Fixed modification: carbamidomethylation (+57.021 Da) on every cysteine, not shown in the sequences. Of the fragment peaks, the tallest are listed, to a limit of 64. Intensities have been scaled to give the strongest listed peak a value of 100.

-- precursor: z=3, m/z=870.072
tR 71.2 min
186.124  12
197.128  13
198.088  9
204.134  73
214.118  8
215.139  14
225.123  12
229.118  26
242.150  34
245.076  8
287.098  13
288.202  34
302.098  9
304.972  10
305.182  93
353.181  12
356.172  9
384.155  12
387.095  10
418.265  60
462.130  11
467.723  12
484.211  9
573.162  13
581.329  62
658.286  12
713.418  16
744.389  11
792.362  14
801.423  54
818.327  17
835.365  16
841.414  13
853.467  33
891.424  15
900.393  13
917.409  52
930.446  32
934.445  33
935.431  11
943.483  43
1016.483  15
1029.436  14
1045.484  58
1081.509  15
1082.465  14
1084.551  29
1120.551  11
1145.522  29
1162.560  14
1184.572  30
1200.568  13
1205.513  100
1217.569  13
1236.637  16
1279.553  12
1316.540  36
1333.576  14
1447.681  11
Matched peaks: 186.124 (y2-H2O), 197.128 (int. LT-H2O), 198.088 (b3-H2O), 204.134 (y2), 214.118 (int. NV), 215.139 (int. LT), 229.118 (int. VE), 242.150 (int. LQ), 245.076 (int. DE), 302.098 (int. DEG), 305.182 (y3), 384.155 (int. GYY), 418.265 (y4), 462.130 (int. CDEG), 467.723 (b9^2), 484.211 (b5-NH3), 581.329 (y5), 658.286 (y11-H2O^2), 744.389 (y6), 801.423 (y7), 835.365 (b8), 917.409 (b9-NH3), 930.446 (y8), 934.445 (b9), 935.431 (y16-H2O^2), 1016.483 (b10-NH3), 1045.484 (y9), 1145.522 (b11-NH3), 1162.560 (b11), 1205.513 (y10), 1316.540 (y11-NH3), 1333.576 (y11)
Match: ASGNK(+43.01)YGNVVELQCDEGYYLTGK, 90%
Modified residues: carbamylation on K5 | Chemical formula: C112H170N30O40S | Cleavages seen: 13 of 22 | Protein: Sushi, von Willebrand factor type A, EGF and pentraxin domain-containing protein 1 (DPMN_082738, A0A9D3Y9T2) | Organism: Dreissena polymorpha | Residues the ladder does not order: A1-N8, V10-E11, G22-K23

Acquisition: This sample is of Dreissena polymorpha origin. The enzyme used for digestion was trypsin. Source instrument: Q Exactive HF.